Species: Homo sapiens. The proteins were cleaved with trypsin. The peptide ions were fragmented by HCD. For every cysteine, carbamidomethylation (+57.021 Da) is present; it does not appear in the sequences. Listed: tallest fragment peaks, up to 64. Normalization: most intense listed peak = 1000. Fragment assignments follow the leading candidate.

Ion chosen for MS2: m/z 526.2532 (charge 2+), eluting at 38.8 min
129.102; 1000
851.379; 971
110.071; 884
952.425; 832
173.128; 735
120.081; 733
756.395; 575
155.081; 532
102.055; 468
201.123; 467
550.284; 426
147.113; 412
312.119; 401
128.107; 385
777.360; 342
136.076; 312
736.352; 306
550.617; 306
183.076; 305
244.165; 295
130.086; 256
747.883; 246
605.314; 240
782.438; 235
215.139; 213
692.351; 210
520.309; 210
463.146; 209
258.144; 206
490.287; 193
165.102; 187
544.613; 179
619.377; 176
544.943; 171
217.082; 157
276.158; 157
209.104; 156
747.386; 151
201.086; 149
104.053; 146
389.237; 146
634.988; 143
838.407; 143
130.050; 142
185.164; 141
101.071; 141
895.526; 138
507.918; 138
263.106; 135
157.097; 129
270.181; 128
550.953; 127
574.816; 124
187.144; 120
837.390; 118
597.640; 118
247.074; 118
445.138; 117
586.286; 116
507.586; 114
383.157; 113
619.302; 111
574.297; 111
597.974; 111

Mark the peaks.
129.102 = y(1)-H2O, 851.379 = y(7), 952.425 = y(8), 173.128 = a(2), 102.055 = Imm-E, 201.123 = b(2), 147.113 = y(1), 736.352 = y(6), 130.086 = y(1)-NH3, 605.314 = y(5), 463.146 = int. TDMD, 258.144 = y(2)-H2O, 490.287 = y(4), 276.158 = y(2), 104.053 = Imm-M, 389.237 = y(3)

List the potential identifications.
VTDMDTIEK (99%)

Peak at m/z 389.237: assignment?
For m/z 389.237, the assignment is y(3): the last 3 residues (IEK), charge 1+.

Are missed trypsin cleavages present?
It has none.

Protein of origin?
Ubiquitin-like modifier-activating enzyme 1 (UBA1, P22314), residues 502 to 510.

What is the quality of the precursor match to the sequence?
Referenced to the computed m/z of 526.2524, the error is +1.4 ppm.